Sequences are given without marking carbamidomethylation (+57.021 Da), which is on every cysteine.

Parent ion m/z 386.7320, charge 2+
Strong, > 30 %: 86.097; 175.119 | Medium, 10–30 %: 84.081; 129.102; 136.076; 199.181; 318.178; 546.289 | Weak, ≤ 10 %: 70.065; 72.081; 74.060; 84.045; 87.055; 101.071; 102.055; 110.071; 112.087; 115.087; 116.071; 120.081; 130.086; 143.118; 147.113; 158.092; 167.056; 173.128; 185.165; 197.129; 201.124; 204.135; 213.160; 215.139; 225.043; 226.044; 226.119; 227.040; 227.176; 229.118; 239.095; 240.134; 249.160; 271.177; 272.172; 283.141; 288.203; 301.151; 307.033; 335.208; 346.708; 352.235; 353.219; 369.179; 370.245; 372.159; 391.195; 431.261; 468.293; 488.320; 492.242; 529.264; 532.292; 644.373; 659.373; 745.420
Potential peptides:
  ILN(+0.98)LNGK - almost certain, 99%
Molecular formula: C34H61N9O11
Precursor error: +0.5 ppm
Residues the ladder does not order: none
Peak identities:
147.113 y(1) +K
204.135 y(2) +G
318.178 y(3) +N
431.261 y(4) +L
546.289 y(5) +N(+0.98)
659.373 y(6) +L
227.176 b(2) +IL
129.102 y(1)-H2O
130.086 y(1)-NH3
301.151 y(3)-NH3
529.264 y(5)-NH3
199.181 a(2)
201.124 int. LN(+0.98)-CO
229.118 int. LN(+0.98)
84.081 immonium K-NH3
86.097 immonium L/I
87.055 immonium N

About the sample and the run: Sample source (organism): Borreliella burgdorferi. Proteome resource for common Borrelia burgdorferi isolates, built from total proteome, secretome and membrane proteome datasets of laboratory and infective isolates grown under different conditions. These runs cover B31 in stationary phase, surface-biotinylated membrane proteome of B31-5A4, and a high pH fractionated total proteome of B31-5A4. Conditions of this sample: run type: fraction series; strain: B31-5A4; extract: total proteome, high pH reversed-phase fractionation; fraction: fraction 1.